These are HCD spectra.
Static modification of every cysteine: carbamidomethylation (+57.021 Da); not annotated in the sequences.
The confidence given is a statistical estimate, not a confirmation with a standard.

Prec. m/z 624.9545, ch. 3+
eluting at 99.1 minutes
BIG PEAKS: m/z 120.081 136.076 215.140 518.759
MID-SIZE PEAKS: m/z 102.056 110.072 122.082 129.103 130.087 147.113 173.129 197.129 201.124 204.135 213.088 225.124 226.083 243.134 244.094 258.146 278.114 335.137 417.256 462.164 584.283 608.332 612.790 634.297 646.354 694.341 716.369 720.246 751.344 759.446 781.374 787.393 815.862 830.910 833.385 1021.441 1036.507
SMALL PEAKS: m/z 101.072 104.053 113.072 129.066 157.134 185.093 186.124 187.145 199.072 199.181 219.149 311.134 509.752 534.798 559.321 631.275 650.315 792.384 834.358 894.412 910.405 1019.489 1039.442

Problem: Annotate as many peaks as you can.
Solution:
ion	m/z
a1	102.056
Imm-M	104.053
Imm-F	120.081
y1-H2O	129.103
y1-NH3	130.087
Imm-Y	136.076
y1	147.113
y2-H2O	186.124
y2	204.135
a2	215.140
b2-H2O	225.124
internal-EN-H2O	226.083
b2	243.134
internal-EN	244.094
internal-NY	278.114
internal-NYG	335.137
y9-H2O^2	509.752
y9^2	518.759
y10^2	584.283
y11^2	612.790
b5-H2O	631.275
y13^2	751.344
y7	792.384
y14^2	815.862
y9-NH3	1019.489
y9	1036.507

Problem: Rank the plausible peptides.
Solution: ELENYGMPFSRTEDGK (confidence 99%)

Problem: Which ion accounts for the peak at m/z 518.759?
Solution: m/z 518.759 is identified as y9^2, representing the last 9 residues (PFSRTEDGK), charge 2+.